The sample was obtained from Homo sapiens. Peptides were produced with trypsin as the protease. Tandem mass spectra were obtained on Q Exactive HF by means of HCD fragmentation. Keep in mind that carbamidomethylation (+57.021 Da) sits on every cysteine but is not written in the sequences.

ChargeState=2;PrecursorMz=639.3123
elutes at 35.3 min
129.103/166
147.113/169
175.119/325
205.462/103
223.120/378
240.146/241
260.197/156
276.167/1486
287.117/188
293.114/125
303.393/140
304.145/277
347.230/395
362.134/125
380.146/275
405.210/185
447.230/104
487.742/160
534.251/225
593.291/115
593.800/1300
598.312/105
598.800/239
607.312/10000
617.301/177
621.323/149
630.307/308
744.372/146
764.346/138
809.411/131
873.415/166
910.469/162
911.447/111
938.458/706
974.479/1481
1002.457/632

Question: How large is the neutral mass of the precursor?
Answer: Result 1276.610 Da; calc: (m/z − 1.00728) × 2.

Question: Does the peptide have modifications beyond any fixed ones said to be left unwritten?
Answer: Yes, namely oxidation on M1.

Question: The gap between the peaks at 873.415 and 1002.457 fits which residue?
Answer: Here the gap is 129.042, a match for glutamate (E) with its residue mass of 129.043.

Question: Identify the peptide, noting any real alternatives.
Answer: M(+15.99)RPLTEEETR
Reliability: 99%

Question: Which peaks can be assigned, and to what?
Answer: 175.119: y1 | 276.167: y2 | 405.210: y3 | 534.251: y4 | 764.346: y6 | 974.479: y8 | 487.742: y8^2+ | 304.145: b2 | 744.372: b6 | 873.415: b7 | 1002.457: b8 | 240.146: b2-CH4SO | 287.117: b2-NH3 | 809.411: b7-CH4SO | 938.458: b8-CH4SO | 607.312: precursor-CH4SO^2+ | 630.307: precursor-H2O^2+

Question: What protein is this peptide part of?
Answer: 60S ribosome subunit biogenesis protein NIP7 homolog (NIP7, Q9Y221), residues 1 to 10.

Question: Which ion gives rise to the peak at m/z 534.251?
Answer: m/z 534.251, ion y4, the last 4 residues (EETR), charge 1+.

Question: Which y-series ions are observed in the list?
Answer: y1, y2, y3, y4, y6 and y8.

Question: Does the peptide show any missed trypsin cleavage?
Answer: Zero missed sites.